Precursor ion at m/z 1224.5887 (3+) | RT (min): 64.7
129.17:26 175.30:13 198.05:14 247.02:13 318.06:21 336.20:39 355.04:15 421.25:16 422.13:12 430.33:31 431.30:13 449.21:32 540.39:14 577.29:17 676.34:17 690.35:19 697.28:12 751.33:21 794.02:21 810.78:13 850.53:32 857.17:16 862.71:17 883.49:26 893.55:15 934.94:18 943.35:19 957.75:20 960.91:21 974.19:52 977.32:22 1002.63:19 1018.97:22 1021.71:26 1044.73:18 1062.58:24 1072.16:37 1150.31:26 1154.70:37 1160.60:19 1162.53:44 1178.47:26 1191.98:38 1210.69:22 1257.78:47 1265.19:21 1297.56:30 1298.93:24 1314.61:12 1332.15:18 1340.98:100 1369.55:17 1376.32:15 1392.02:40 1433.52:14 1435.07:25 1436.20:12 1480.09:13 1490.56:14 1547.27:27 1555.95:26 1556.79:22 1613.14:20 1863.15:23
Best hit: YTALLNQSTPYNYPVPVRDDGNMPDVPSHPADK (confidence 0.90)
PTMs: none | Calculated mass: 3670.7362 Da | Mass error: +2.2 ppm | Explained intensity: 35% | Protein: NADH dehydrogenase [ubiquinone] 1 alpha subcomplex subunit 3 (ndufa3.S, A0A974CDT0) | Residues: 43-75 | Species: Xenopus laevis | Neutral mass: 3670.744 Da | Order not shown by the fragments: Y1-A3, S8-T9, P10-Y11, N12-Y13, P14-V15, P16-D20, G21-M23, P24-D25, P27-H29, P30-K33
Peaks accounted for: 129.17 = y1-18, 336.20 = b3, 421.25 = a4, 430.33 = y4, 449.21 = b4, 676.34 = b6, 751.33 = y7, 850.53 = y8, 974.19 = y18^2, 1062.58 = y10, 1072.16 = y20^2, 1154.70 = b20^2, 1210.69 = y22^2, 1340.98 = y24^2, 1435.07 = y26^2, 1555.95 = y28^2

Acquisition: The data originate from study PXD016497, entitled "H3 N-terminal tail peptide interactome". Sample from Xenopus laevis. Protease used: trypsin. Mass spectrometer Orbitrap Fusion, fragmentation HCD. The fragment scans are low resolution (about ±0.5 m/z).